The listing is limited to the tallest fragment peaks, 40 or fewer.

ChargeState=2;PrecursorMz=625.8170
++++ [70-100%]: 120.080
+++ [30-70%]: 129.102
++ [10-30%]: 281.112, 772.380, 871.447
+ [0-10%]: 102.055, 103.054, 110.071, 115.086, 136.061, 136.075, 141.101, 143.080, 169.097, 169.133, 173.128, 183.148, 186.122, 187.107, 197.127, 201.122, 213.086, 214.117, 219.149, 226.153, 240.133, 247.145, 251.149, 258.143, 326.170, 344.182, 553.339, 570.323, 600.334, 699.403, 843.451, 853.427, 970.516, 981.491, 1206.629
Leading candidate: AAEKGISDVVFD
How sure: leaning
Observed mass: 1249.619 Da
Labelled peaks: 102.055 is immonium E, 115.086 is a2, 120.080 is immonium F, 143.080 is b2, 173.128 is internal-IS-CO, 186.122 is internal-KG, 201.122 is internal-IS, 240.133 is internal-EK-H2O, 258.143 is internal-EK, 281.112 is y2, 570.323 is b6, 772.380 is b8, 843.451 is a9, 871.447 is b9, 970.516 is b10

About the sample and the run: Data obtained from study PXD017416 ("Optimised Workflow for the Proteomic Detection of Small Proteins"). organism=Bacillus subtilis subsp. subtilis str. 168. The digest was prepared with trypsin. Fragmented by HCD.